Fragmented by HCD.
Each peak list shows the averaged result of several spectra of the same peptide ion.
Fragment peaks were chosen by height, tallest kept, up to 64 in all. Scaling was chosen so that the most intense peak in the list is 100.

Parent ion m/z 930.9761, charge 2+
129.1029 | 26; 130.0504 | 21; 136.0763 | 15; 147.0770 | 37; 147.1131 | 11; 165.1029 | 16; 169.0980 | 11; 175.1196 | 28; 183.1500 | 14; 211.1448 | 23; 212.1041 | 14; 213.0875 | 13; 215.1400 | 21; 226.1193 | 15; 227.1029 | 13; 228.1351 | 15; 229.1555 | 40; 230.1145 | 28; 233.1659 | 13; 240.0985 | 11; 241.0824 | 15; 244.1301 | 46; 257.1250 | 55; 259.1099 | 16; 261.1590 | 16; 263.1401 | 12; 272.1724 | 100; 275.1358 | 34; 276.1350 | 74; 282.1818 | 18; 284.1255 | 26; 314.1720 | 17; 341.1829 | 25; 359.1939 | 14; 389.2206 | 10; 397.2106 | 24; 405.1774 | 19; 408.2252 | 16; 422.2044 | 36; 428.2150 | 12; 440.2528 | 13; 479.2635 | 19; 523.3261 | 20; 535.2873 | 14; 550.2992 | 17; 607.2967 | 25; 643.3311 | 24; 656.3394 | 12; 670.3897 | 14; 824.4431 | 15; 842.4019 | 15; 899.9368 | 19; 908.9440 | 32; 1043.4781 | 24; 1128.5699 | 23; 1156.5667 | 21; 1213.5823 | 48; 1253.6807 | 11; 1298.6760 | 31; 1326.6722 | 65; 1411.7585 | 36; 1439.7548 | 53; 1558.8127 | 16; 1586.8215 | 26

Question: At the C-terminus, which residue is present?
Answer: Q, glutamine.

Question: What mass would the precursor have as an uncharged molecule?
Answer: 1859.938 Da [(m/z − 1.00728) × 2].

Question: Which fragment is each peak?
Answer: y1 +Q (147.0770) | y2 +Q (275.1358) | y3 +F (422.2044) | y4 +I (535.2873) | b6 (656.3394) | b8 +GE (842.4019) | b10 +SN (1043.4781) | b11 +I (1156.5667) | b12 +G (1213.5823) | b12^2+ (607.2967) | b13 +I (1326.6722) | b14 +I (1439.7548) | b15 +F (1586.8215) | y1-NH3 (130.0504) | y2-H2O (257.1250) | y3-NH3 (405.1774) | a11 (1128.5699) | a13 (1298.6760) | a14 (1411.7585) | a15 (1558.8127) | int(IFQ) (389.2206)

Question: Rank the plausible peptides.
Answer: ADLREAGESNIGIIFQQ 99%

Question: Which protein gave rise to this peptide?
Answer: Uncharacterized protein YjaG (yjaG, P32680), residues 180 to 196.

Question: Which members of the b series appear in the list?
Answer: b6, b8, b10, b11, b12, b13, b14 and b15.